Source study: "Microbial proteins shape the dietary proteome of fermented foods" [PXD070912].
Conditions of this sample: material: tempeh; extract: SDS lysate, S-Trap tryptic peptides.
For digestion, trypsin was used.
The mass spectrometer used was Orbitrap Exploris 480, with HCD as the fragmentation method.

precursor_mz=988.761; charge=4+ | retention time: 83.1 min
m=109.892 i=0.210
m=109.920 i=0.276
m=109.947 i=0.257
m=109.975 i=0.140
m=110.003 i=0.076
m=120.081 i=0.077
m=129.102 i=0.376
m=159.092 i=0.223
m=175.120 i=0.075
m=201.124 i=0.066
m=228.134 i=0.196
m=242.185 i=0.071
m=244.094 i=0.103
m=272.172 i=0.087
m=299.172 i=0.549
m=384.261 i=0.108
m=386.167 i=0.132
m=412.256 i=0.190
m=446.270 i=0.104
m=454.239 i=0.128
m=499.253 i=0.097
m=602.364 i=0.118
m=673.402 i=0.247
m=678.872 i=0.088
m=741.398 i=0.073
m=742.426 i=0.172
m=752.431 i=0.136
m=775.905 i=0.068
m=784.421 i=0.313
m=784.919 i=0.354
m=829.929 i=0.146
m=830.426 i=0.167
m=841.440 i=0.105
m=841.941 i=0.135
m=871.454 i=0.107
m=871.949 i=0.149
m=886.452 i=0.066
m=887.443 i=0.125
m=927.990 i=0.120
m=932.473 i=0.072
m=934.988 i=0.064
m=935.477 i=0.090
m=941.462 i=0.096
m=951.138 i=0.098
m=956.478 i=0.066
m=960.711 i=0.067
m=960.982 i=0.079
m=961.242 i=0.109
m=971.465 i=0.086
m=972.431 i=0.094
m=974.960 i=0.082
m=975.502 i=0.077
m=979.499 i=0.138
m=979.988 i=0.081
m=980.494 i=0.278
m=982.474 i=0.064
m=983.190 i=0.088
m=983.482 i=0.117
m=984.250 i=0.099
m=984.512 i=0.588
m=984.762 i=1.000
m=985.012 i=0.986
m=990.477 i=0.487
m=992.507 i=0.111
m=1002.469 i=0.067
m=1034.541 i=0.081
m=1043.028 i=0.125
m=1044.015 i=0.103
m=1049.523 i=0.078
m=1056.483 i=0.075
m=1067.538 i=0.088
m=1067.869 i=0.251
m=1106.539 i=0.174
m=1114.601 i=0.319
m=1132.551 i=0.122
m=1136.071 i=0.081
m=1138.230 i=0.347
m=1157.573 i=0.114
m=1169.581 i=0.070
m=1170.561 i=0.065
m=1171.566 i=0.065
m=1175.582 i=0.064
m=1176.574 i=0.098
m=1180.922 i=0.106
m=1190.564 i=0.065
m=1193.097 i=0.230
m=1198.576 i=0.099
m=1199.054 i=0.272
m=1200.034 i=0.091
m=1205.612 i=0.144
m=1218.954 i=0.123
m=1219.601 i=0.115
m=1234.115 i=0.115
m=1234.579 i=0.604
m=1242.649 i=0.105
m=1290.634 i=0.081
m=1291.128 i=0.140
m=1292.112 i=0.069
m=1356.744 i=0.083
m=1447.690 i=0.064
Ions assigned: 120.08 -> Imm-F | 159.09 -> Imm-W | 175.12 -> y1 | 228.13 -> b2 | 244.09 -> internal-EGG | 299.17 -> b3 | 384.26 -> a4 | 412.26 -> b4 | 446.27 -> y4 | 454.24 -> internal-PNNK | 602.36 -> y6 | 673.40 -> y7 | 752.43 -> b7 | 886.45 -> y9-H2O | 887.44 -> y9-NH3 | 935.48 -> b25 3+ | 975.50 -> b18 2+ | 984.25 -> p-H2O 4+ | 984.51 -> p-NH3 4+ | 984.76 -> p-NH3 4+ 13C | 985.01 -> p-NH3 4+ 13C2 | 1067.54 -> y29 3+ | 1067.87 -> y29 3+ 13C | 1138.23 -> y31 3+ | 1169.58 -> b32 3+ | 1180.92 -> y32 3+
Proposed sequence: LNALKPDNRIESEGGLIETWNPNNKPFQCAGVALSR
Probability: 0.90
Could also be: none in contention
Theoretical neutral mass: 3951.0061 Da | Cleavages seen: 11 of 35 | Precursor neutral mass: 3951.015 Da